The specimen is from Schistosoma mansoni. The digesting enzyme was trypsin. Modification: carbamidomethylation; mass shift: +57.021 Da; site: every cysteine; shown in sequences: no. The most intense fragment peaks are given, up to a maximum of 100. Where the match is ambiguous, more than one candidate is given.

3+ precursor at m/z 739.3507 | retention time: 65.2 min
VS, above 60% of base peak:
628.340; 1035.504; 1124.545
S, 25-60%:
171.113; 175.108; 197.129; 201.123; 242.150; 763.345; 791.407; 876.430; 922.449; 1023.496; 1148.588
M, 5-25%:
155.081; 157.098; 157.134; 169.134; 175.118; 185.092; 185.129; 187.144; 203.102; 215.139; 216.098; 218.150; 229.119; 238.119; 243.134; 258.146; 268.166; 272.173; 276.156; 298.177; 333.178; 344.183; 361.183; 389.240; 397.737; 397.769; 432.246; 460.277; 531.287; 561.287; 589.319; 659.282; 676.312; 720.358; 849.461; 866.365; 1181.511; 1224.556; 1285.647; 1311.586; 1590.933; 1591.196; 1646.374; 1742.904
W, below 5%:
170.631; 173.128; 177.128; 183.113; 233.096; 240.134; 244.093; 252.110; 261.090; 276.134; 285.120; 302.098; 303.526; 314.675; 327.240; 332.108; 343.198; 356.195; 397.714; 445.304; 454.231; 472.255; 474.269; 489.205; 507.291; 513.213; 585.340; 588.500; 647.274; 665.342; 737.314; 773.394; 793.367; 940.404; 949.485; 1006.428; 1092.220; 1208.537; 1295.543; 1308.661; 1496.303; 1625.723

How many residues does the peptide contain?
The peptide is 19 residues long.

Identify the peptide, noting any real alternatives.
TTLEENENHISDIMEALEK
How sure: 0.99

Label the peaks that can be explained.
276.156	y2
389.240	y3
460.277	y4
589.319	y5
720.358	y6
1035.504	y9
1148.588	y10
1285.647	y11
203.102	b2
258.146	y2-H2O
185.092	b2-H2O
298.177	b3-H2O
175.108	a2

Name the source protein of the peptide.
Transcriptional cofactor CA150 (A0A5K4F278), residues 1262 to 1280; the same sequence is also encoded elsewhere (other genes: 2).

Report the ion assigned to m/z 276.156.
m/z 276.156 is labelled y2, which refers to the last 2 residues (EK), charge 1+.

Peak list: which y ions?
y2, y3, y4, y5, y6, y9, y10 and y11.